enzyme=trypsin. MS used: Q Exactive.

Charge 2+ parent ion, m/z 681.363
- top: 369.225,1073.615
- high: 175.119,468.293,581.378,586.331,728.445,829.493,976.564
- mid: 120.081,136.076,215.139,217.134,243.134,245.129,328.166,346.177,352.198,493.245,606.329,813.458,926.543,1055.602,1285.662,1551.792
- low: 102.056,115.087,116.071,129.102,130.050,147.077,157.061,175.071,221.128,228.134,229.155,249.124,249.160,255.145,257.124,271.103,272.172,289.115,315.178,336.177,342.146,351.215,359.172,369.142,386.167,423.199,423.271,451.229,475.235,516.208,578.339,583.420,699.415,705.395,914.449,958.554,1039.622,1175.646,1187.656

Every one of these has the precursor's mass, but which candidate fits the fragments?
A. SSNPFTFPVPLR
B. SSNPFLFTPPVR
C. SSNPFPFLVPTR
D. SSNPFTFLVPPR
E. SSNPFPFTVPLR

SSNPFTFLVPPR, choice D. Matched b and y ions by option: 10 for A, 9 for B, 8 for C, 13 for D and 8 for E.

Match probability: 0.99
Interpreted peaks: 175.119 is y(1), 272.172 is y(2), 369.225 is y(3), 468.293 is y(4), 581.378 is y(5), 728.445 is y(6), 829.493 is y(7), 976.564 is y(8), 1073.615 is y(9), 1187.656 is y(10), 175.071 is b(2), 289.115 is b(3), 386.167 is b(4), 255.145 is y(2)-NH3, 351.215 is y(3)-H2O, 352.198 is y(3)-NH3, 958.554 is y(8)-H2O, 1055.602 is y(9)-H2O, 157.061 is b(2)-H2O, 271.103 is b(3)-H2O, 369.142 is b(4)-NH3, 516.208 is b(5)-NH3, 147.077 is a(2), 217.134 is internal PF-CO, 221.128 is internal FT-CO, 245.129 is internal PF, 249.124 is internal FT, 328.166 is internal PFT-H2O, 346.177 is internal PFT, 359.172 is internal NPF, 493.245 is internal PFTF, 606.329 is internal PFTFL, 705.395 is internal PFTFLV, 120.081 is imm. F